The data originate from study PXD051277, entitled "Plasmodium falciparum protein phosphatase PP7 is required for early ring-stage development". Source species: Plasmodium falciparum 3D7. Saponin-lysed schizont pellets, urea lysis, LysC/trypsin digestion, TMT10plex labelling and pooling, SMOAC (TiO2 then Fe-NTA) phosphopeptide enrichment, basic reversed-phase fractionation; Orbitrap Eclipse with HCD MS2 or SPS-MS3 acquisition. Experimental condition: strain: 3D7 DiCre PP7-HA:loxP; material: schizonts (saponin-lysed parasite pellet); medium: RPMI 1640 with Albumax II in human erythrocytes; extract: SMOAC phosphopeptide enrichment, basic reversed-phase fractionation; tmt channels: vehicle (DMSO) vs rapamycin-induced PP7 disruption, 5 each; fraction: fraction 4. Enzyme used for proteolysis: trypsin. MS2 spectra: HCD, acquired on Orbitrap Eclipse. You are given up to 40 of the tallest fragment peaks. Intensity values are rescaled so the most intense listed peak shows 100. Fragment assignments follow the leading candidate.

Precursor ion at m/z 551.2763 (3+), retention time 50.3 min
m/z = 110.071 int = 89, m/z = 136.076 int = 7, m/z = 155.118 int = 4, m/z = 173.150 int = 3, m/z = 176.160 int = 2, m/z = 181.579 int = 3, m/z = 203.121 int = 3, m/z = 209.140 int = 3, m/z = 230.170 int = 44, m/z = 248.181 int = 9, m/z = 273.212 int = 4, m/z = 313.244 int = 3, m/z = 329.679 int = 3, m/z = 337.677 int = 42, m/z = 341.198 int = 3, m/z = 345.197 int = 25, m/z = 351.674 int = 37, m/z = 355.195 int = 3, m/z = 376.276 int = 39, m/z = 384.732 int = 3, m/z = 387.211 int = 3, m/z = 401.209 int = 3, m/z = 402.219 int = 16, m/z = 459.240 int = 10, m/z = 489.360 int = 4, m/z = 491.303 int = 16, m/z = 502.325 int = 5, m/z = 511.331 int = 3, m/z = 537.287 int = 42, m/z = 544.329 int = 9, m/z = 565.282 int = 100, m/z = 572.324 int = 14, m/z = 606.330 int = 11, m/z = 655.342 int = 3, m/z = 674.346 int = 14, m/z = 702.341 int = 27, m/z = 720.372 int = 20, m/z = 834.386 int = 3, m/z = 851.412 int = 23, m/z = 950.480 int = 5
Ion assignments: y1 +K(+229.16) = 376.28, y2 +D = 491.30, y3 +D = 606.33, y4 +N = 720.37, y5 +M = 851.41, y6 +V = 950.48, b1 +(+229.16)-N(+0.98) = 345.20, b2 +G = 402.22, b3 +Y = 565.28, b4 +H = 702.34, b4(2+) = 351.67, b5(2+) +V = 401.21, y5-17 = 834.39, a3 = 537.29, a4 = 674.35, immonium H = 110.07, immonium Y = 136.08, whole tag = 230.17
Leading candidate: (+229.16)-N(+0.98)GYHVMNDDK(+229.16)
How sure: high, 99%
Could also be: none found
Calculated mass: 1650.8078 Da | Precursor error: -0.4 ppm | Explained intensity: 79% | Cleavages seen: 9 of 9 | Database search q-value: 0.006